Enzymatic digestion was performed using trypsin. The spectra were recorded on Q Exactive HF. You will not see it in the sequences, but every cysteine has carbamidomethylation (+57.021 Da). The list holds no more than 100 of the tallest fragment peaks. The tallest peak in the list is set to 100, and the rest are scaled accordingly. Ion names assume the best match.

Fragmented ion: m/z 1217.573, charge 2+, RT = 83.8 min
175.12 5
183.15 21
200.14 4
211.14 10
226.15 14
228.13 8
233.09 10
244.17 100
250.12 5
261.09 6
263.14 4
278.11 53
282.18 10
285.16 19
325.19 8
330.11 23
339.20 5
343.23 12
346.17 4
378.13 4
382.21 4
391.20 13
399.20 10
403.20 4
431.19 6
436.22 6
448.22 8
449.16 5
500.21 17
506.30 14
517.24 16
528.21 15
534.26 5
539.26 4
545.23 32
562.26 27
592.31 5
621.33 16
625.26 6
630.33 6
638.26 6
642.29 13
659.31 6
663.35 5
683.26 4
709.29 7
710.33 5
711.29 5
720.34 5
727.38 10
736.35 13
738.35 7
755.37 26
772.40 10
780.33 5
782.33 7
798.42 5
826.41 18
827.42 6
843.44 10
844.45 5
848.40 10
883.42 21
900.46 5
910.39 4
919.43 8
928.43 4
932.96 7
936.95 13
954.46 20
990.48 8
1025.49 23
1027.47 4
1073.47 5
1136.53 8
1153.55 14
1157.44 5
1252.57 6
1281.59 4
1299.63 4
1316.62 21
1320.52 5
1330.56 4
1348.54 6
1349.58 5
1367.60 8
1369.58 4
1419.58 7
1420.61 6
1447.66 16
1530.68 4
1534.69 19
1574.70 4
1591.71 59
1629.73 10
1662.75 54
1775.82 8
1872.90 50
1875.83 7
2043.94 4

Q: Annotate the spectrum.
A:
  244.17 y2
  343.23 y3
  506.30 y4
  621.33 y5
  736.35 y6
  883.42 y7
  954.46 y8
  1025.49 y9
  1153.55 y10
  1316.62 y11
  1447.66 y12
  1534.69 y13
  1591.71 y14
  1662.75 y15
  1775.82 y16
  1872.90 y17
  936.95 y17++
  2043.94 y19
  278.11 b2
  391.20 b3
  448.22 b4
  562.26 b5
  659.31 b6
  772.40 b7
  843.44 b8
  900.46 b9
  1281.59 b12
  226.15 y2-H2O
  1136.53 y10-NH3
  1574.70 y14-NH3
  928.43 y17-NH3++
  261.09 b2-NH3
  431.19 b4-NH3
  545.23 b5-NH3
  642.29 b6-NH3
  755.37 b7-NH3
  826.41 b8-NH3
  250.12 a2
  534.26 a5
  183.15 internal PI-CO
  200.14 internal NL-CO
  211.14 internal PI
  228.13 internal NL
  263.14 internal YV
  282.18 internal PIA
  285.16 internal NLG
  325.19 internal NPI
  339.20 internal PIAG
  378.13 internal FDD
  382.21 internal LGNP
  399.20 internal NLGN
  449.16 internal AFDD

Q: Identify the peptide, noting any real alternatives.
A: YNLGNPIAGSMYQAAFDDYVPK
Probability: 99%
Next best: nothing close